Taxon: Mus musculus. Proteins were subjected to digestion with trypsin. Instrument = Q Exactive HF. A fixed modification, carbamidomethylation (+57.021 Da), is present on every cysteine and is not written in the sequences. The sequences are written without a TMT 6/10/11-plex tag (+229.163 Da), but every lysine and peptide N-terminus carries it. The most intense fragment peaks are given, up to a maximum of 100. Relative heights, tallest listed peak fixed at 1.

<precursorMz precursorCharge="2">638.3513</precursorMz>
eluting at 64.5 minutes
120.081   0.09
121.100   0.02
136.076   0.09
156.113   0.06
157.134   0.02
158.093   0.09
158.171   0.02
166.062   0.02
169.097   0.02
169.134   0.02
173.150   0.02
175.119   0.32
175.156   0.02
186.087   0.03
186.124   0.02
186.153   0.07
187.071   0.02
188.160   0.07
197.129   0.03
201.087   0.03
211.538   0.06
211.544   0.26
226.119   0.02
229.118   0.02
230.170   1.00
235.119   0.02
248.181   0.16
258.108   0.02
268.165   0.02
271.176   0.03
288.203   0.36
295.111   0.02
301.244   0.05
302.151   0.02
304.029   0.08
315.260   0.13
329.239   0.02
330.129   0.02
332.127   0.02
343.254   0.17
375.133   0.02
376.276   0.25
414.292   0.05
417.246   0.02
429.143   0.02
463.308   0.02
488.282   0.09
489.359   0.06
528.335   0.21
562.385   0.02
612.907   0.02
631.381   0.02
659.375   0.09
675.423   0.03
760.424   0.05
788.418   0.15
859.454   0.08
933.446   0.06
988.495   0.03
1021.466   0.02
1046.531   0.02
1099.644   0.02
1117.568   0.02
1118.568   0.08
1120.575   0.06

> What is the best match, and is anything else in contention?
{"LANMEAEIR": 0.99}

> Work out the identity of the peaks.
| m/z | ion |
|---|---|
| 158.093 | y1-17 |
| 175.119 | y1 |
| 230.170 | cleaved tag |
| 271.176 | y2-17 |
| 288.203 | y2 |
| 315.260 | a1 |
| 330.129 | internal EAE |
| 332.127 | internal MEA |
| 343.254 | b1 |
| 375.133 | internal NME |
| 414.292 | b2 |
| 417.246 | y3 |
| 488.282 | y4 |
| 528.335 | b3 |
| 631.381 | a4 |
| 659.375 | b4 |
| 760.424 | a5 |
| 788.418 | b5 |
| 859.454 | b6 |
| 933.446 | y8 |
| 988.495 | b7 |

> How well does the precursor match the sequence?
The error is +1.9 ppm relative to the theoretical m/z of 638.3501.

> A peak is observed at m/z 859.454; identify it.
The ion b6 accounts for m/z 859.454: the first 6 residues (LANMEA), charge 1+.